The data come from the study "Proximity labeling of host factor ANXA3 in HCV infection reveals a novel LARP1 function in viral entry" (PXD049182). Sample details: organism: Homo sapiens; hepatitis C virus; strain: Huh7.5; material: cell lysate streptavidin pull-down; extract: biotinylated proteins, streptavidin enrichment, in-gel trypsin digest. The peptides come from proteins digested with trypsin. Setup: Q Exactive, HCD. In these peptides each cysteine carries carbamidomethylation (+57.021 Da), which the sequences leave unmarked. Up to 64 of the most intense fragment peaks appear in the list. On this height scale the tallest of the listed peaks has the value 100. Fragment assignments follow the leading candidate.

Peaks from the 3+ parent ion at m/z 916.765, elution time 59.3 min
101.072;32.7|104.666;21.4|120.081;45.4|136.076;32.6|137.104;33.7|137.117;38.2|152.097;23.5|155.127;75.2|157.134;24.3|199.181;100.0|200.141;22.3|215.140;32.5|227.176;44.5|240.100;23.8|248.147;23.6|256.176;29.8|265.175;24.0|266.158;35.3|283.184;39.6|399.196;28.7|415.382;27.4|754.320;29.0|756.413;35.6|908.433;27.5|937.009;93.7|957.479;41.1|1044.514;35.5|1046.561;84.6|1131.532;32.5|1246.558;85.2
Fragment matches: imm. Q at 101.07; imm. F at 120.08; y1-H2O at 137.12; y1 at 155.13; a2 at 199.18; int(TI) at 215.14; b2 at 227.18; y2-H2O at 265.18; y2-NH3 at 266.16; y2 at 283.18; b7-H2O at 754.32; y6 at 756.41; y8 at 957.48; y9 at 1044.51; y10 at 1131.53; y11 at 1246.56
Best hit: LLEDGEDFNLGDALDSSNSMQTIQK[Label:13C(6)15N(2)] (fairly confident, 90%)
Modified residues: a heavy SILAC label on K25
Molecular formula: C108[13C]6H182N28[15N]2O46S
Explained intensity: 59%
Bonds covered: 8 of 24
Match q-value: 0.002
Observed mass: 2747.273 Da
Residues whose order the peaks leave open: E3-L14, N18-S19, M20-I23